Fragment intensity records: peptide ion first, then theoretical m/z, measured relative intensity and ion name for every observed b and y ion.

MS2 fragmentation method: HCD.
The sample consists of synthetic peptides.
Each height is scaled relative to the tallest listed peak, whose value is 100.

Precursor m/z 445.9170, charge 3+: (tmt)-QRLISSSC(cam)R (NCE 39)
175.119	61	y1
257.669	42	b2++
314.211	7	b3++
335.150	6	y2
358.229	18	b1
370.753	6	b4++
414.269	8	b5++
422.182	16	y3
457.785	14	b6++
489.761	4	y8++
501.301	23	b7++
509.214	29	y4
596.246	100	y5
709.330	30	y6
822.414	20	y7

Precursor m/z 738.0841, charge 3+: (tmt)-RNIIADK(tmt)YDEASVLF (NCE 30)
166.086	36	y1
250.661	2	b2++
279.170	61	y2
307.203	2	b3++
363.745	5	b4++
386.271	2	b1
399.263	5	b5++
456.777	26	b6++
635.406	5	b7++
716.937	5	b8++
774.451	41	b9++
838.972	14	b10++
874.491	23	b11++
912.546	9	b6
918.007	91	b12++
967.541	100	b13++
1024.083	23	b14++
1300.699	3	y9

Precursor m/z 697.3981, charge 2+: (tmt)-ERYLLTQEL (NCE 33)
132.102	8	y1
261.145	4	y2
359.213	5	b1
389.203	4	y3
396.234	6	b4++
452.776	10	b5++
490.251	3	y4
503.300	14	b6++
515.314	4	b2
567.329	48	b7++
603.335	1	y5
631.851	100	b8++
678.377	1	b3
791.461	4	b4
904.545	7	b5
1005.593	5	b6
1035.583	3	y8
1133.652	5	b7
1262.694	1	b8

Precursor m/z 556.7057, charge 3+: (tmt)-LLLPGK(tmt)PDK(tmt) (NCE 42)
294.681	1	y3++
343.254	80	b1
376.276	69	y1
456.338	100	b2
473.310	6	y4++
491.303	6	y2
501.821	6	y5++
540.881	15	b6++
550.347	94	y6++
569.422	64	b3
588.355	76	y3
606.889	21	y7++
646.921	13	b8++
663.431	10	y8++
1002.635	4	y5
1099.688	21	y6
1212.772	1	y7

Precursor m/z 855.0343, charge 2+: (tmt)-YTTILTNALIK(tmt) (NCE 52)
376.276	52	y1
393.234	100	b1
489.360	15	y2
494.281	73	b2
595.329	75	b3
602.444	4	y3
673.481	2	y4
708.413	28	b4
787.524	1	y5
821.497	11	b5
922.545	3	b6
1036.588	2	b7

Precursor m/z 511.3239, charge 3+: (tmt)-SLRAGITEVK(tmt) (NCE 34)
293.697	29	b3++
317.202	5	b1
329.216	6	b4++
353.221	8	y4++
357.727	13	b5++
376.276	84	y1
414.269	12	b6++
430.286	9	b2
464.793	13	b7++
475.344	100	y2
529.314	79	b8++
578.848	25	b9++
586.387	5	b3
604.387	61	y3
608.385	12	y9++
705.434	66	y4
818.518	5	y5
946.577	9	y7
1057.620	6	b8

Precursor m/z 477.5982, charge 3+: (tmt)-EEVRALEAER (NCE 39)
175.119	75	y1
304.162	4	y2
309.166	1	y5++
359.213	26	b1
372.216	21	b4++
375.199	32	y3
407.735	4	b5++
422.735	3	y7++
464.277	10	b6++
472.270	100	y8++
488.255	72	b2
504.241	30	y4
528.798	46	b7++
536.791	13	y9++
564.317	18	b8++
587.324	12	b3
617.325	19	y5
628.838	26	b9++
688.362	27	y6

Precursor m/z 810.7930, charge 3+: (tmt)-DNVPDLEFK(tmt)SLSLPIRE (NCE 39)
304.162	8	y2
345.197	60	b1
459.240	100	b2
514.298	27	y4
558.308	78	b3
627.382	14	y5
636.398	7	y9++
709.932	35	y10++
714.414	16	y6
758.924	16	b9++
770.388	68	b5
774.453	8	y11++
802.440	19	b10++
827.499	7	y7
830.995	50	y12++
858.982	14	b11++
883.472	10	b6
888.509	12	y13++
902.498	23	b12++
914.531	26	y8
937.035	58	y14++
959.040	13	b13++
986.569	9	y15++
1012.515	18	b7
1043.591	9	y16++
1064.109	8	b15++
1418.857	7	y10
1716.957	6	b11

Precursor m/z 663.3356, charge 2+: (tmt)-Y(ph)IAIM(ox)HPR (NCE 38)
175.119	51	y1
272.172	100	y2
409.231	43	y3
473.200	43	b1
556.266	8	y4
586.284	42	b2
657.321	64	b3
669.350	5	y5
740.387	6	y6
770.405	64	b4
917.440	14	b5
1054.499	6	b6

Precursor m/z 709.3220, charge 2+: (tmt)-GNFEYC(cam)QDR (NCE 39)
175.119	100	y1
287.192	14	b1
290.146	7	y2
401.235	22	b2
418.204	7	y3
548.303	19	b3
578.235	5	y4
677.346	57	b4
741.298	19	y5
840.409	17	b5
870.341	4	y6
1000.440	6	b6
1017.409	5	y7
1128.498	2	b7
1131.452	3	y8
1243.525	10	b8

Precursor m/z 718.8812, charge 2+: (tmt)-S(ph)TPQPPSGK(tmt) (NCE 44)
309.195	7	y4++
357.721	14	y5++
376.276	9	y1
397.169	12	b1
433.297	13	y2
498.216	1	b2
520.329	12	y3
617.382	41	y4
714.435	100	y5
723.328	2	b4
842.493	1	y6
939.546	6	y7

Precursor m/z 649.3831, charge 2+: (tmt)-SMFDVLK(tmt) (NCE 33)
317.202	35	b1
376.276	56	y1
448.243	29	b2
489.360	35	y2
588.428	85	y3
595.311	17	b3
703.455	23	y4
710.338	100	b4
809.406	30	b5
850.524	19	y5
922.491	23	b6
981.564	13	y6